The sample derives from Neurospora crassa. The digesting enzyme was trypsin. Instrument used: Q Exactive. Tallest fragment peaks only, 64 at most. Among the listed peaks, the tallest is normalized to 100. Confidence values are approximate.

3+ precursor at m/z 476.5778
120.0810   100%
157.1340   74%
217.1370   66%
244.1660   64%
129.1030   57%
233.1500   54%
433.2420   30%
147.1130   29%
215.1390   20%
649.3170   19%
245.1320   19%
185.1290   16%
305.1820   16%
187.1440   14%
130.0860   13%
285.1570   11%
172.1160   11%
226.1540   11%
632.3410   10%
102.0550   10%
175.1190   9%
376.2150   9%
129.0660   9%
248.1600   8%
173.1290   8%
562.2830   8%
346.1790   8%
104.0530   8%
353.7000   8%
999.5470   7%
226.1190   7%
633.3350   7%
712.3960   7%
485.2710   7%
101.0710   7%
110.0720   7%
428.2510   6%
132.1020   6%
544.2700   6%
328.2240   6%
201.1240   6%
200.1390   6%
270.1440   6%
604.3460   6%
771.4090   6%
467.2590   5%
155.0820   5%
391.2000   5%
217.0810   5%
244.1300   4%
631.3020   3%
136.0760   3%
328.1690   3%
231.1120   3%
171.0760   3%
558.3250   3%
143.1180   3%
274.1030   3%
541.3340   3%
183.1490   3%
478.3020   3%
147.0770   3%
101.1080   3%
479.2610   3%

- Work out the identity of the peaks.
  * 147.1130 = y1 +K
* 248.1600 = y2 +T
* 305.1820 = y3 +G
* 376.2150 = y4 +A
* 433.2420 = y5 +G
* 562.2830 = y6 +E
* 649.3170 = y7 +S
* 129.0660 = b2 +AG
* 485.2710 = b5 +IKD
* 632.3410 = b6 +F
* 129.1030 = y1-18
* 130.0860 = y1-17
* 544.2700 = y6-18
* 631.3020 = y7-18
* 467.2590 = b5-18
* 101.0710 = a2
* 604.3460 = a6
* 274.1030 = int SEG
* 391.2000 = int KDF
* 101.1080 = imm(K)
* 102.0550 = imm(E)
* 120.0810 = imm(F)

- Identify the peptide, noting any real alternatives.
  1. AGIKDFFSEGAGTK - 99%

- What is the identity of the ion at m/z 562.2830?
  m/z 562.2830, ion y6, the last 6 residues (EGAGTK), charge 1+.

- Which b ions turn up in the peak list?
  b2, b5 and b6.